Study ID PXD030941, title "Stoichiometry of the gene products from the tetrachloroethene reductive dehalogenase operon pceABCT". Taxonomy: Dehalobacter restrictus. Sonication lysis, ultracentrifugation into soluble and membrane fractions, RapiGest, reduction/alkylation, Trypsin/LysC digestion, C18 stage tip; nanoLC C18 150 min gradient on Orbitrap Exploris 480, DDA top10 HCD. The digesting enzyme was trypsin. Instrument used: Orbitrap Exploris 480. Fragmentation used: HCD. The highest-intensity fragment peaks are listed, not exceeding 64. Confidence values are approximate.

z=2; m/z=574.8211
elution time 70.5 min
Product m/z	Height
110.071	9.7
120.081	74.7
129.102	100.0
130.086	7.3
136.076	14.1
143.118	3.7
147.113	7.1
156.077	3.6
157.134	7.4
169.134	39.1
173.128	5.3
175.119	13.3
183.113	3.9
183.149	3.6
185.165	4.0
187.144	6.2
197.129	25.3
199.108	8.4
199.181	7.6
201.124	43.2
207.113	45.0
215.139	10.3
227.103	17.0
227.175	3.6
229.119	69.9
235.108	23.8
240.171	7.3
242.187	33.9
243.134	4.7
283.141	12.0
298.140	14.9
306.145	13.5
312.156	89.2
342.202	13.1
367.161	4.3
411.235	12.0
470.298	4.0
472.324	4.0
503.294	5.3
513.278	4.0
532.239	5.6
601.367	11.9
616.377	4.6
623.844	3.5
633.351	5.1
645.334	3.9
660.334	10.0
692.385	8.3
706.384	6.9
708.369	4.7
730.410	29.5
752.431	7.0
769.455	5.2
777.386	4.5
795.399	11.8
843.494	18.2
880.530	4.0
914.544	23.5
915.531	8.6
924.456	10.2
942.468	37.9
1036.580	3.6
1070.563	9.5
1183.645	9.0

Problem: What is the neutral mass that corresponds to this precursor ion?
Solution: Applying (m/z − 1.00728) × 2 yields 1147.628 Da.

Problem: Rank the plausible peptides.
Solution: SFAIEELLAR
Assignment confidence: high

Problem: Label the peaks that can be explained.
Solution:
imm. F 120.081
y1 175.119
a2 207.113
b2 235.108
b3 306.145
y4 472.324
y5 601.367
y6 730.410
y7 843.494